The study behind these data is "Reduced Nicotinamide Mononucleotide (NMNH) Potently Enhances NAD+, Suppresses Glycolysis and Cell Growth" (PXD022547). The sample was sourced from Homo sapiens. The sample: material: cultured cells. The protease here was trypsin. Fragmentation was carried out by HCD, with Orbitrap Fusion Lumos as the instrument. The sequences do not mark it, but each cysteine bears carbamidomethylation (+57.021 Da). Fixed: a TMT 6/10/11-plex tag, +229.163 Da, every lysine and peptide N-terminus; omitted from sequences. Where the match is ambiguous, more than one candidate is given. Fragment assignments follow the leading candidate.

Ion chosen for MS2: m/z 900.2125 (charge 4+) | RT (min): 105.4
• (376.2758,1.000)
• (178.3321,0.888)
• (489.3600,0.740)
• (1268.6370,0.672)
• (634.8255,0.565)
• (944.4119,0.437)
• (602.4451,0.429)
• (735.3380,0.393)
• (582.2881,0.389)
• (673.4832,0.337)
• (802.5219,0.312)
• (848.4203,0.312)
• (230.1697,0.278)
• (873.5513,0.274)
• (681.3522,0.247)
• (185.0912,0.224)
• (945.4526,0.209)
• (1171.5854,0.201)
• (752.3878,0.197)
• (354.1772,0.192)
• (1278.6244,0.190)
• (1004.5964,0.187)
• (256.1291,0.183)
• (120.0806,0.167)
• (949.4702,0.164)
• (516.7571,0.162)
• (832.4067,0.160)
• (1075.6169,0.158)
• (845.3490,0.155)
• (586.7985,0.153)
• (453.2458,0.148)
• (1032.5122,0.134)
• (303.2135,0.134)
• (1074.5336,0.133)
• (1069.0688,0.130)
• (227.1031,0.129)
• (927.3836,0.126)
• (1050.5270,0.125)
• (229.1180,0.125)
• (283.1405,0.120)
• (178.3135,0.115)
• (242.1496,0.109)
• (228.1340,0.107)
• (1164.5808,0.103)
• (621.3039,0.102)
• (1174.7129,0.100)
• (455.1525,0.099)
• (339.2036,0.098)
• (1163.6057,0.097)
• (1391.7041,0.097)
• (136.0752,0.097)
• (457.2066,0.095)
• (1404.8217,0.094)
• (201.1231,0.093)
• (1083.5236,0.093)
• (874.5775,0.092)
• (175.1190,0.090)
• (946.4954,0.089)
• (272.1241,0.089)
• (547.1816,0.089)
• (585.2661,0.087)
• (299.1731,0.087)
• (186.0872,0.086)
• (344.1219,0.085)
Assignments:
175.1190: y1 +R
832.4067: y7
1074.5336: y9 +EL
1171.5854: y10 +P
1268.6370: y11 +P
634.8255: y11 2+
621.3039: b3 +MME
735.3380: b4 +N
848.4203: b5 +L
949.4702: b6 +T
1050.5270: b7 +T
1163.6057: b8 +L
1278.6244: b9 +D
1391.7041: b10 +L
1032.5122: b7-H2O
339.2036: internal QIP
344.1219: internal NND
457.2066: internal NNDL
230.1697: intact tag
Candidates:
1. MMENLTTLDLQNNDLLQIPPELGNCVNLR	probable, 90%
Theoretical neutral mass: 3596.8204 Da
Precursor mass error: +0.1 ppm
Bond coverage: 13 of 28
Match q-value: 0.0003
Protein match: Leucine-rich repeat-containing protein 40 (LRRC40, Q9H9A6)
Location: 540-568
Species: Homo sapiens
Residues whose order the peaks leave open: M1-E3, Q11-I18, E21-L22, G23-L28